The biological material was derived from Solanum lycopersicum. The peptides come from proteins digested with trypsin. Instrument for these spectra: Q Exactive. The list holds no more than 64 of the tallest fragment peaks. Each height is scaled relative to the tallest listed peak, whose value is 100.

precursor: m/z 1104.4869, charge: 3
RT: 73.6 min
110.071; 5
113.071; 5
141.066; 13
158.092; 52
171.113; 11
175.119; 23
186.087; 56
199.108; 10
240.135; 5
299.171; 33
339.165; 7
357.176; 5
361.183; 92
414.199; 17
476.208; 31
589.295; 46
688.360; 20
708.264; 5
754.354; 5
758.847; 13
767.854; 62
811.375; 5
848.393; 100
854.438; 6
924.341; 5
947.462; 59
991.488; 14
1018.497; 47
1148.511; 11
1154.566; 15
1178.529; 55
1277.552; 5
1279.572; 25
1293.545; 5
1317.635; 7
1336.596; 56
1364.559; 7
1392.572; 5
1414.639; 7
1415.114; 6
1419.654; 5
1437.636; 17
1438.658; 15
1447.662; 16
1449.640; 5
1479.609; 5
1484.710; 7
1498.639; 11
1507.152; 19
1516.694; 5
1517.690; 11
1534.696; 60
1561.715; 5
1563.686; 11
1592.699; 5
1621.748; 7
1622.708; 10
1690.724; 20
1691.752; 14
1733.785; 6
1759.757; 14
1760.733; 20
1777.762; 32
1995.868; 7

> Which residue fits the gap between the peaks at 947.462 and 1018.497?
Taking the difference yields 71.035, in agreement with alanine (A), residue mass 71.037.

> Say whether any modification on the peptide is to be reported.
Yes (carbamidomethylation on C21 and carbamidomethylation on C24).

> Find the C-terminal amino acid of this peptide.
Arginine, written R.

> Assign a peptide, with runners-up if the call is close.
NALDAGVNVHYYEDESPTGTC[Carbamidomethyl]AVC[Carbamidomethyl]VLDGER [99%]

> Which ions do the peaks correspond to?
175.119 is y(1) | 361.183 is y(3) | 476.208 is y(4) | 589.295 is y(5) | 688.360 is y(6) | 848.393 is y(7) | 947.462 is y(8) | 1018.497 is y(9) | 1178.529 is y(10) | 1279.572 is y(11) | 1336.596 is y(12) | 1437.636 is y(13) | 1534.696 is y(14) | 767.854 is y(14)^2 | 1621.748 is y(15) | 811.375 is y(15)^2 | 1449.640 is y(26)^2 | 1507.152 is y(27)^2 | 1563.686 is y(28)^2 | 186.087 is b(2) | 299.171 is b(3) | 414.199 is b(4) | 854.438 is b(9) | 991.488 is b(10) | 1154.566 is b(11) | 1317.635 is b(12) | 1690.724 is b(15) | 1777.762 is b(16) | 1516.694 is y(14)-H2O | 1517.690 is y(14)-NH3 | 758.847 is y(14)-H2O^2 | 1498.639 is y(27)-NH3^2 | 1759.757 is b(16)-H2O | 1760.733 is b(16)-NH3 | 158.092 is a(2) | 171.113 is internal AV | 199.108 is internal PT | 357.176 is internal LDAG | 110.071 is immonium H

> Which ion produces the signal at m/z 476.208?
m/z 476.208: y(4), the last 4 residues (DGER), charge 1+.

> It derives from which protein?
Adenosine kinase (A0A3Q7IN91), residues 108 to 137.

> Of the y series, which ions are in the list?
y1, y3, y4, y5, y6, y7, y8, y9, y10, y11, y12, y13, y14, y15, y26, y27 and y28.

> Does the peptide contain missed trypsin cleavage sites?
The peptide contains none.